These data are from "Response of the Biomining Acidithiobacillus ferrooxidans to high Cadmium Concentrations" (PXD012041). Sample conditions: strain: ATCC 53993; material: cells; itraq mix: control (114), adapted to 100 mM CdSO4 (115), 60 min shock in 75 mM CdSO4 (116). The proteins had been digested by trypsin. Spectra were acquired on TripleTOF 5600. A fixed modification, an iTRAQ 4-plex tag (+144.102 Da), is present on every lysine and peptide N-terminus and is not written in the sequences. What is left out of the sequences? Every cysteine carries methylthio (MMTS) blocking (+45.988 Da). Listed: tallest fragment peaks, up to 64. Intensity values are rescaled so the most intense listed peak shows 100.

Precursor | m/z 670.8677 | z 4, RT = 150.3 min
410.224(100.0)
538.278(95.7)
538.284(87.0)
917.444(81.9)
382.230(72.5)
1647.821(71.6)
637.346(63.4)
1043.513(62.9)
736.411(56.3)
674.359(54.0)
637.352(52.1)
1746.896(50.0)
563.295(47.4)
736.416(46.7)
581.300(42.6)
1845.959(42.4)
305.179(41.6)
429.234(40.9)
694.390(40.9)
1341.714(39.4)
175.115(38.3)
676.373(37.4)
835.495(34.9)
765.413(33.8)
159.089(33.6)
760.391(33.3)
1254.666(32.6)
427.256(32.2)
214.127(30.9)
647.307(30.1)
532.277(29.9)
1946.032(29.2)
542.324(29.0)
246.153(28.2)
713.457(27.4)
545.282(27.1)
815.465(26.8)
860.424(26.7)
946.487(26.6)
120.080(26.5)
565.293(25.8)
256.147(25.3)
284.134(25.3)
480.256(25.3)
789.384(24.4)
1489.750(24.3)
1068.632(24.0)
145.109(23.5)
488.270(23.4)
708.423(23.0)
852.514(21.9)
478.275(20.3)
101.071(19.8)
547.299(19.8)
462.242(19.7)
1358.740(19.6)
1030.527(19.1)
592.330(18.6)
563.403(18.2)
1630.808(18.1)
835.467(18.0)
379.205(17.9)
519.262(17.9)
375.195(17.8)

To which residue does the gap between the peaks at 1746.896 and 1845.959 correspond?
The interval measures 99.063 and matches valine (V), residue mass 99.068.

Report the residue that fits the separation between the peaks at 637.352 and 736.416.
Observed difference: 99.064. Matching residue: valine (V). Residue mass: 99.068.

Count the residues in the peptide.
Its length is 24 residues.

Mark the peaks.
175.12 = y1; 246.15 = y2; 713.46 = y6; 1358.74 = y12; 1489.75 = y13; 1647.82 = y15; 1746.90 = y16; 1845.96 = y17; 410.22 = b3; 538.28 = b4; 637.35 = b5; 736.42 = b6; 835.50 = b7; 1068.63 = y9-NH3; 1254.67 = y11-NH3; 1341.71 = y12-NH3; 1630.81 = y15-NH3; 382.23 = a3; 708.42 = a6; 101.07 = immonium Q; 145.11 = cleaved tag

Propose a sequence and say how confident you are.
AGHQVVVVVSAMSGETDRLLQLAR
Confidence: almost certain
Alternatives: nothing close

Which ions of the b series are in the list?
b3, b4, b5, b6 and b7.

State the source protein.
Aspartokinase (DN052_06180, A0A2W1KJS2), residues 32 to 55.

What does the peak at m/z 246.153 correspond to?
Peak at m/z 246.153, assigned y2: the last 2 residues (AR), charge 1+.